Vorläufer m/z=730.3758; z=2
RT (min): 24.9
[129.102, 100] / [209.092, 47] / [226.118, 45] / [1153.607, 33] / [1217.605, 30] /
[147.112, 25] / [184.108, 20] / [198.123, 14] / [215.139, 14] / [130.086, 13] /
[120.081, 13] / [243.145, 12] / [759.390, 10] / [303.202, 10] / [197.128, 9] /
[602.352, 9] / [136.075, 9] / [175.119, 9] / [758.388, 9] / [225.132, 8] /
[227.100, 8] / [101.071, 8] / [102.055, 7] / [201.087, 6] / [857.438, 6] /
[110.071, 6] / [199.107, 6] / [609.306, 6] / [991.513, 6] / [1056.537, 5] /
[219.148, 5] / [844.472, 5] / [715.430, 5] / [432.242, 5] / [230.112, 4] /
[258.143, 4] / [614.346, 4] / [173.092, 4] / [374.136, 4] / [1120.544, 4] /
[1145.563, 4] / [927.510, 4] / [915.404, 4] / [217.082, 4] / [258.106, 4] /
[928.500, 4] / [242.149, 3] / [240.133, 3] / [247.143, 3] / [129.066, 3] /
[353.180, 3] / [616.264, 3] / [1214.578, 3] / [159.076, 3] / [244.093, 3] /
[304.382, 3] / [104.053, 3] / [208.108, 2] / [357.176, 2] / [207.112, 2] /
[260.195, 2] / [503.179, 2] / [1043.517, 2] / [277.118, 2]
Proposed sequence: NKPEM[+15.9949]EIGLEGVK (near certain, 99%)
PTMs: oxidation on M5; Precursor mass error: -1.2 ppm; From protein: Uncharacterized protein (PCOR1329_LOCUS68259, A0ABN9WKM9); Location: 251-263; Observed mass: 1458.737 Da; Stretches of unproven order: N1-K2, G8-L9
Labelled peaks: 147.112 = y1, 303.202 = y3, 432.242 = y4, 602.352 = y6, 715.430 = y7, 844.472 = y8, 991.513 = y9, 1120.544 = y10, 1217.605 = y11, 609.306 = y11 2+, 243.145 = b2, 616.264 = b5, 1214.578 = b11, 129.102 = y1-H2O, 130.086 = y1-NH3, 927.510 = y9-CH4SO, 1153.607 = y11-CH4SO, 225.132 = b2-H2O, 226.118 = b2-NH3, 357.176 = GLEG internal, 374.136 = PEM[+15.9949] internal, 503.179 = PEM[+15.9949]E internal, 102.055 = immonium E, 104.053 = immonium M

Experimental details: The sample material stems from Prorocentrum donghaiense. The sample: material: cells (field phytoplankton); setting: coastal sea, dinoflagellate bloom area; extract: tryptic peptides, high-pH reversed-phase fraction. Digestion was done with trypsin. MS instrument: Q Exactive HF | fragmentation: HCD.